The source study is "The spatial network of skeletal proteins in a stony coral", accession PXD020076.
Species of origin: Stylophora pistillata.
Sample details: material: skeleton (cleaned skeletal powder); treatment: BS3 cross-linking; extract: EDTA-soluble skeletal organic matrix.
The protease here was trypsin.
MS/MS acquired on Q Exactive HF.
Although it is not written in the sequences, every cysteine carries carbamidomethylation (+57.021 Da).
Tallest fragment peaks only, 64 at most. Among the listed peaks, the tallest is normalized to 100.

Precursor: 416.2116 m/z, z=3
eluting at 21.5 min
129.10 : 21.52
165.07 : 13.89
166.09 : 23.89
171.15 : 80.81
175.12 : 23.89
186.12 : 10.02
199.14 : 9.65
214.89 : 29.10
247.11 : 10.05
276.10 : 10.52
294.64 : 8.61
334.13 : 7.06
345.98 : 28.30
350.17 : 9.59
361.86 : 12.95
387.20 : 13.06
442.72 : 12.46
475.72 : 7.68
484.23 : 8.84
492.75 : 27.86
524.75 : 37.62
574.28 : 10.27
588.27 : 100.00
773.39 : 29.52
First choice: VVM(ox)QGKPNSN(deam)R 0.70 or VVM(ox)QGKPN(deam)SNR 0.25
The peaks do not settle the modification site.
Protein: Hemicentin-1 (HMCN1, A0A2B4SKM3)
Species: Stylophora pistillata
Neutral mass: 1245.613 Da
Labelled peaks (first sequence): 171.15 is a2 | 175.12 is y1 | 186.12 is int(GK) | 199.14 is b2 | 247.11 is int(VM(ox)) | 276.10 is int(M(ox)Q) | 294.64 is y5++ | 350.17 is y9+++ | 387.20 is y7++ | 442.72 is y8-NH3++ | 492.75 is y9-CH4SO++ | 524.75 is y9++ | 574.28 is y10++ | 588.27 is y5 | 773.39 is y7